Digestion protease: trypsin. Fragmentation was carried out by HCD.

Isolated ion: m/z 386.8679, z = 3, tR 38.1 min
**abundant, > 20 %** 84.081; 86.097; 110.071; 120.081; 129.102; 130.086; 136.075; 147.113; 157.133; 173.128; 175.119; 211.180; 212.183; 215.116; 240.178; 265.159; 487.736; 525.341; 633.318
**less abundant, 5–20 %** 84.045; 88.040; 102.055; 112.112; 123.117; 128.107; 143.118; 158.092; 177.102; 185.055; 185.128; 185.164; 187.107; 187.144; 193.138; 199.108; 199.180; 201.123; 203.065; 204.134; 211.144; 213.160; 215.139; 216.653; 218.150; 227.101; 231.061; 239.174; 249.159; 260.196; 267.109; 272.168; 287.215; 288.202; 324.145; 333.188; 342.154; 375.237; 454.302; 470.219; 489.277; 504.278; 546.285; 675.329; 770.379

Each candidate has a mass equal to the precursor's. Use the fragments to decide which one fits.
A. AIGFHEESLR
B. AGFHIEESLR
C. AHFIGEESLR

Candidate A. Matches among the b and y ions: 8 for A, 5 for B and 5 for C.

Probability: 99%
Ions assigned: y1 at 175.119, y2 at 288.202, y3 at 375.237, y4 at 504.278, y5 at 633.318, y6 at 770.379, y8++ at 487.736, b2 at 185.128, y1-NH3 at 158.092, a2 at 157.133, internal GFH at 342.154, imm. E-H2O at 84.045, imm. L/I at 86.097, imm. E at 102.055, imm. H at 110.071, imm. F at 120.081